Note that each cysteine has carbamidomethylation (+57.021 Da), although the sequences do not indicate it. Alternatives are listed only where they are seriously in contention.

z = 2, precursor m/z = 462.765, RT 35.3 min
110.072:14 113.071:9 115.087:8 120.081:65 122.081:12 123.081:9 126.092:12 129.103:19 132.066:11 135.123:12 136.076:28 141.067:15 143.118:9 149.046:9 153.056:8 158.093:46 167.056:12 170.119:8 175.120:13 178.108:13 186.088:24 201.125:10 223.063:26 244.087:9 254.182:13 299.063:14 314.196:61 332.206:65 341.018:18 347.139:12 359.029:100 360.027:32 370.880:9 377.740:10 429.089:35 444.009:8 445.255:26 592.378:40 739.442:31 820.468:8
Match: NAFGAPLTK[Label:13C(6)] [0.45] or none of these [0.55]
Fragment assignments: imm. F 120.081; a2 158.093; y6 592.378; y7 739.442; b2 186.088; y2 254.182; y1-H2O 135.123

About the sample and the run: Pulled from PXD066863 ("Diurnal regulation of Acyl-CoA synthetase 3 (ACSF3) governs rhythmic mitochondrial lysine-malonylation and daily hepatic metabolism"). Species: Mus musculus. Sample conditions: material: liver; genotype: Acsf3 knockdown (sh-Acsf3); time: 21 hour; extract: anti-malonyl-lysine antibody enrichment; spike-in: heavy SILAC liver reference mix. The sample was digested using trypsin. Acquisition details: instrument Orbitrap Exploris 480, fragmentation HCD.